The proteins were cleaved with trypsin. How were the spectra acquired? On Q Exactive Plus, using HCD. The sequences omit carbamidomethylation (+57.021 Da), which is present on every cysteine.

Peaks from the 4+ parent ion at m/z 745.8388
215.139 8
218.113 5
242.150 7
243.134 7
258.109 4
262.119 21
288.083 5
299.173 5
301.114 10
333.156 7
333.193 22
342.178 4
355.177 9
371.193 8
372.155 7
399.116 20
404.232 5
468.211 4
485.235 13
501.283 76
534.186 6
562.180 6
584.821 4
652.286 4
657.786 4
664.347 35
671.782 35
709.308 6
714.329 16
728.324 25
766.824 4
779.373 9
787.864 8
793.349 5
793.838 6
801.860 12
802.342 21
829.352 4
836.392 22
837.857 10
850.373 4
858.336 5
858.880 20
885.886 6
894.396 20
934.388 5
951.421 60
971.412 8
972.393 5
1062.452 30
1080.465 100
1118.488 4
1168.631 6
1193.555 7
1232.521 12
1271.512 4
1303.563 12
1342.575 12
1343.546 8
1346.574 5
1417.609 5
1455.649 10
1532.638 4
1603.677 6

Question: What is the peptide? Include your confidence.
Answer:
- IAGENPDYHTEDLFNAIEN(deam)GDYPAWK: secure, 99%

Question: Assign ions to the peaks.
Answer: [(215.14, "internal-IE-CO"), (242.15, "b3"), (243.13, "internal-IE"), (258.11, "internal-AGE"), (262.12, "internal-FN"), (288.08, "internal-N(deam)GD"), (299.17, "internal-NAI"), (301.11, "internal-GEN"), (333.16, "internal-FNA"), (333.19, "y2"), (355.18, "internal-PAW"), (371.19, "b4"), (404.23, "y3"), (468.21, "b5-NH3"), (485.24, "b5"), (501.28, "y4"), (664.35, "y5"), (671.78, "b12(2+)"), (728.32, "b13(2+)"), (779.37, "y6"), (793.35, "b14-NH3(2+)"), (801.86, "b14(2+)"), (836.39, "y7"), (850.37, "b15-NH3(2+)"), (858.88, "b15(2+)"), (885.89, "b16-NH3(2+)"), (894.40, "b16(2+)"), (934.39, "y8-NH3"), (951.42, "y8"), (1062.45, "y9-H2O"), (1080.47, "y9"), (1193.56, "y10"), (1417.61, "b25(2+)"), (1455.65, "b13")]